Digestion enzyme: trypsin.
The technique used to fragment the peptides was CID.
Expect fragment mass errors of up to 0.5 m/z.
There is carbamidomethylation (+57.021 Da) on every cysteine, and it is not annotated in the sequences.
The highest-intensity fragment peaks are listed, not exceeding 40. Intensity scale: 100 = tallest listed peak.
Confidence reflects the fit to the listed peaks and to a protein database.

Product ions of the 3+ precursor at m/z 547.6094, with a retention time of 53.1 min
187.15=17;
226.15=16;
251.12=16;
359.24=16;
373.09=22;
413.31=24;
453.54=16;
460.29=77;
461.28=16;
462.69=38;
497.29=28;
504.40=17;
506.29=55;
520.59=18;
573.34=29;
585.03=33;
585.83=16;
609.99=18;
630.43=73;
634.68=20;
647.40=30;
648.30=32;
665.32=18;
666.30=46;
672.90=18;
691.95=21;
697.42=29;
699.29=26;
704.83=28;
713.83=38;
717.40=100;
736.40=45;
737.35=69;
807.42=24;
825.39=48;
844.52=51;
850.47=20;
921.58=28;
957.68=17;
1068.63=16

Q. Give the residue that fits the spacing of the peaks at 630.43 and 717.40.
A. With a residue mass of 87.03, serine (S) matches the gap of 86.97.

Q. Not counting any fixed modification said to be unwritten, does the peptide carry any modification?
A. None.

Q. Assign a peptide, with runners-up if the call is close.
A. TIGSTYMAVSGLSPEK
Confidence: 0.99
Other contenders: none in contention

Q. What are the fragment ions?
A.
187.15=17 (a2 or y3^2);
226.15=16 (?);
251.12=16 (?);
359.24=16 (b4);
373.09=22 (y3);
413.31=24 (b8^2);
453.54=16 (?);
460.29=77 (y4 or b5);
461.28=16 (?);
462.69=38 (b9^2);
497.29=28 (b10-H2O^2);
504.40=17 (?);
506.29=55 (b10^2);
520.59=18 (?);
573.34=29 (y5);
585.03=33 (?);
585.83=16 (?);
609.99=18 (?);
630.43=73 (y6);
634.68=20 (?);
647.40=30 (?);
648.30=32 (?);
665.32=18 (?);
666.30=46 (?);
672.90=18 (?);
691.95=21 (?);
697.42=29 (?);
699.29=26 (y7-H2O);
704.83=28 (y14-H2O^2);
713.83=38 (y14^2);
717.40=100 (y7);
736.40=45 (b7-H2O);
737.35=69 (?);
807.42=24 (b8-H2O);
825.39=48 (b8);
844.52=51 (?);
850.47=20 (?);
921.58=28 (?);
957.68=17 (?);
1068.63=16 (b11)

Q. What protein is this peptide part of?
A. Adenylate cyclase type 8 (Adcy8, P97490, Mus musculus), residues 1033 to 1048; number of other genes with the same peptide: 1.

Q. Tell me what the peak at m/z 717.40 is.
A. m/z 717.40 is assigned as y7, that is, the last 7 residues (SGLSPEK), charge 1+.

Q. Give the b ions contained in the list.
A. b4, b8, b9, b10 and b11.

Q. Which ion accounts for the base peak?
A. That peak, m/z 717.40, is y7: the last 7 residues (SGLSPEK), charge 1+.